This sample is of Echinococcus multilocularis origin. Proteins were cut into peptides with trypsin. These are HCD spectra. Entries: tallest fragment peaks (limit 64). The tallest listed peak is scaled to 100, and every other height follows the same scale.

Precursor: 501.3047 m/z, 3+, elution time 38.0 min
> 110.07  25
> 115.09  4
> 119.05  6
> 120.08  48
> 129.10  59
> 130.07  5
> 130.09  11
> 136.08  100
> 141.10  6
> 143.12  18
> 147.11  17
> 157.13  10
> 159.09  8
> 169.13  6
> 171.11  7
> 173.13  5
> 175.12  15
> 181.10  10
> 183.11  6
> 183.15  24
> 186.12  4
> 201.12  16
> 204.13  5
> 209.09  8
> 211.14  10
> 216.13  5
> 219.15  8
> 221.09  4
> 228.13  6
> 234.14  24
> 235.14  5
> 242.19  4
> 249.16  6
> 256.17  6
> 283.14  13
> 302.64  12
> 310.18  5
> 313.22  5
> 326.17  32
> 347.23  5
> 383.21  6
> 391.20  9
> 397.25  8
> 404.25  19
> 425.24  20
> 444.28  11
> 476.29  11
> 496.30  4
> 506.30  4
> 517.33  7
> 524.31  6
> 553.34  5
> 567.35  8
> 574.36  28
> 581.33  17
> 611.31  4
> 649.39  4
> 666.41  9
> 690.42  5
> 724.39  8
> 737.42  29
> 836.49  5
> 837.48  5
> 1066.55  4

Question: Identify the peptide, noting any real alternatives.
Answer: IKPLDVVYGLGISK
Conf.: firm, 99%

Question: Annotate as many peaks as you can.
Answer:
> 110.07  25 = none
> 115.09  4 = none
> 119.05  6 = none
> 120.08  48 = none
> 129.10  59 = y1-H2O+
> 130.07  5 = none
> 130.09  11 = y1-NH3+
> 136.08  100 = Imm-Y
> 141.10  6 = none
> 143.12  18 = none
> 147.11  17 = y1+
> 157.13  10 = none
> 159.09  8 = none
> 169.13  6 = none
> 171.11  7 = none
> 173.13  5 = none
> 175.12  15 = none
> 181.10  10 = none
> 183.11  6 = none
> 183.15  24 = none
> 186.12  4 = none
> 201.12  16 = none
> 204.13  5 = none
> 209.09  8 = none
> 211.14  10 = none
> 216.13  5 = y2-H2O+
> 219.15  8 = none
> 221.09  4 = none
> 228.13  6 = internal GLG
> 234.14  24 = y2+
> 235.14  5 = none
> 242.19  4 = b2+
> 249.16  6 = none
> 256.17  6 = none
> 283.14  13 = none
> 302.64  12 = none
> 310.18  5 = none
> 313.22  5 = none
> 326.17  32 = internal PLD
> 347.23  5 = y3+
> 383.21  6 = none
> 391.20  9 = internal YGLG
> 397.25  8 = none
> 404.25  19 = y4+
> 425.24  20 = internal PLDV
> 444.28  11 = none
> 476.29  11 = none
> 496.30  4 = none
> 506.30  4 = none
> 517.33  7 = y5+
> 524.31  6 = internal PLDVV
> 553.34  5 = none
> 567.35  8 = b5+
> 574.36  28 = y6+
> 581.33  17 = none
> 611.31  4 = none
> 649.39  4 = b6-NH3+
> 666.41  9 = b6+
> 690.42  5 = none
> 724.39  8 = none
> 737.42  29 = y7+
> 836.49  5 = y8+
> 837.48  5 = y8+ isotope
> 1066.55  4 = none